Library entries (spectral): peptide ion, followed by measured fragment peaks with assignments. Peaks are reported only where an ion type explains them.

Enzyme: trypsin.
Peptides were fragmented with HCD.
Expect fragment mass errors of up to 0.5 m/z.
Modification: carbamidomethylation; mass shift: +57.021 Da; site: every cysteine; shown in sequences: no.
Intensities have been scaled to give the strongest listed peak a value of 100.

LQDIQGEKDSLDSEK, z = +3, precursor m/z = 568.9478
- 147.09 | 63 <y1+>
- 225.10 | 36 <b2-NH3+>
- 242.06 | 48 <b2+>
- 363.07 | 33 <y3+>
- 478.21 | 41 <y4+>
- 554.42 | 23 <y10++>
- 672.31 | 25 <b12++>
- 678.21 | 76 <y6+>
- 715.61 | 22 <b13++>
- 732.17 | 55 <y13++>
- 796.41 | 21 <y14++>
- 921.48 | 50 <y8+>
- 1050.42 | 20 <y9+>
- 1107.50 | 100 <y10+>
Estimated probability: 0.99